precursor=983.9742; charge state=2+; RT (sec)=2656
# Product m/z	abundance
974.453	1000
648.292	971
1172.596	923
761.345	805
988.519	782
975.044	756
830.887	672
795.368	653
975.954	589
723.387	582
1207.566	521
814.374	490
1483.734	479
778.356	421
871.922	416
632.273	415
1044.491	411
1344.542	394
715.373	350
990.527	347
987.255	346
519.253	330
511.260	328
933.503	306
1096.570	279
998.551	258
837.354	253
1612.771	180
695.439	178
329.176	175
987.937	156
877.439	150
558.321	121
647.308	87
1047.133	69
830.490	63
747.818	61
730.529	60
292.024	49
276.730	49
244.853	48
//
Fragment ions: {"648.292": "b6", "1172.596": "y11", "761.345": "y6", "795.368": "b7", "778.356": "b7-NH3", "519.253": "y4", "647.308": "y5"}
ID: DAVAQYFGGALINQTENR (prob. 0.90)
Modified residues: none
Theoretical neutral mass: 1965.9545 Da
Precursor mass error: -10.5 ppm
Intensity explained: 27%
Cleavages seen: 5 of 17
Species: Flavobacterium johnsoniae
Measured neutral mass: 1965.934 Da
Order not fixed by the main ion series: D1-Y6, G8-I12, T15-R18

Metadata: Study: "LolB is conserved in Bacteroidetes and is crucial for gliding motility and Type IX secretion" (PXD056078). Biological source: Flavobacterium johnsoniae. Protease for the digest: trypsin. Measurements were performed with timsTOF Pro as the instrument.